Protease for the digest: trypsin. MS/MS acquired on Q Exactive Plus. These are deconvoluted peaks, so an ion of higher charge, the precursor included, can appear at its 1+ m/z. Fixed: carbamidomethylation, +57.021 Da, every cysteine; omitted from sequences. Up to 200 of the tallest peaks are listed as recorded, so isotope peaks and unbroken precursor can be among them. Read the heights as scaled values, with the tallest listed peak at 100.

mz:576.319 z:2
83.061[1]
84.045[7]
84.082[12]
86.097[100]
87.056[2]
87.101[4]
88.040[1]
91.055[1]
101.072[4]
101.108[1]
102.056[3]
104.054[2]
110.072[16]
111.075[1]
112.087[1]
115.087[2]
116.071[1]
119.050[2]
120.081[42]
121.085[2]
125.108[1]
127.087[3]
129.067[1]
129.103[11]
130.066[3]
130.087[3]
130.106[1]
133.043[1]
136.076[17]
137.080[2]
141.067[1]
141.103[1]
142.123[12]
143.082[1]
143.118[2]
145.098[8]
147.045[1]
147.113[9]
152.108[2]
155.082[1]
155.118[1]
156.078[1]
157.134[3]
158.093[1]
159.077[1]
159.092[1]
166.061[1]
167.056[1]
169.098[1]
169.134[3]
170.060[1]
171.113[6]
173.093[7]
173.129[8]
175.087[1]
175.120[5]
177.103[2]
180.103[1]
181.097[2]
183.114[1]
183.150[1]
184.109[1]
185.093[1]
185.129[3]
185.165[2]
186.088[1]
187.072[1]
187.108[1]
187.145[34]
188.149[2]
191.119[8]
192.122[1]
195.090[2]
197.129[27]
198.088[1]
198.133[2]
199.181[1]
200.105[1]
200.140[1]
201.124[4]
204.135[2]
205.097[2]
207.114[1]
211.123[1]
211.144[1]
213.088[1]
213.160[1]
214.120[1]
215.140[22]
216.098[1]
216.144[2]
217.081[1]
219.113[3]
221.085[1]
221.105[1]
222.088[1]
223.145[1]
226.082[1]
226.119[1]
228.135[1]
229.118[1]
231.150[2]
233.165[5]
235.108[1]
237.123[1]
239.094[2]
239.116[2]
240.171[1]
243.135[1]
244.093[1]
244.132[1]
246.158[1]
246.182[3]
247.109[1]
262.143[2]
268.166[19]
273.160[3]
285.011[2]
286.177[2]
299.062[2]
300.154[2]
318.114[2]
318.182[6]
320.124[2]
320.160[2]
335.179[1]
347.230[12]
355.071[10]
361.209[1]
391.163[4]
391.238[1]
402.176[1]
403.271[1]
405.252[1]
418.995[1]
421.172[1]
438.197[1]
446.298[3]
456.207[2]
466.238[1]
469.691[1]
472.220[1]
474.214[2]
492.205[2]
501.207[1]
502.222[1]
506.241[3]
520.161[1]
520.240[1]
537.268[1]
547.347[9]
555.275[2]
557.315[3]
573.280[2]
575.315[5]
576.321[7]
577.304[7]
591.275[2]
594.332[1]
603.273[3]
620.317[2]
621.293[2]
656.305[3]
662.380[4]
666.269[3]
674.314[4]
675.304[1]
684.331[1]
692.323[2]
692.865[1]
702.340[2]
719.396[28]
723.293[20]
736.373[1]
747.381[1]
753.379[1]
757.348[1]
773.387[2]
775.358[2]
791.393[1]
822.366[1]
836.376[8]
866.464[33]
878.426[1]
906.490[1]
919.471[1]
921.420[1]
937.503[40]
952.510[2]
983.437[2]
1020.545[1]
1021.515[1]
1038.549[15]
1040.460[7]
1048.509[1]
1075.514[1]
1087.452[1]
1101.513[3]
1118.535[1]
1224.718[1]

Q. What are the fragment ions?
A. imm(K-NH3) 84.082, imm(L/I) 86.097, imm(L/I) M+1 87.101, imm(D) 88.040, imm(K) 101.108, imm(F) 120.081, imm(F) M+1 121.085, y1-H2O 129.103, y1-NH3 130.087, y1-H2O M+1 130.106, internal TA-CO 145.098, y1 147.113, internal TA-H2O 155.082, internal TA 173.093, internal TV-CO 173.129, internal FG-CO 177.103, internal TV-H2O 183.114, a2 187.145, a2 M+1 188.149, internal AF-CO 191.119, internal AF-CO M+1 192.122, b2-H2O 197.129, b2-H2O M+1 198.133, internal TV 201.124, internal FG 205.097, b2 215.140, b2 M+1 216.144, internal DT 217.081, internal AF 219.113, y2 246.182, b3-H2O 268.166, b3 286.177, internal FGD 320.124, internal TAF 320.160, y3 347.230, internal AFGD 391.163, internal FGDT 421.172, y4 446.298, y5 547.347, parent(2+) 576.321, y6 662.380, y7 719.396, y8 866.464, y9 937.503, y10-H2O 1020.545, y10-NH3 1021.515, y10 1038.549

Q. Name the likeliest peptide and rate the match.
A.
#1 ITAFGDTVTVK [near certain]

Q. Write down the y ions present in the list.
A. y1, y2, y3, y4, y5, y6, y7, y8, y9 and y10.

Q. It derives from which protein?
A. Anthranilate synthase component 1 (HWQ14_15080, A0A7H8UGC5), residues 61 to 71.

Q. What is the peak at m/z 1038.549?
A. The m/z 1038.549 peak is y10, meaning the last 10 residues (TAFGDTVTVK), charge 1+.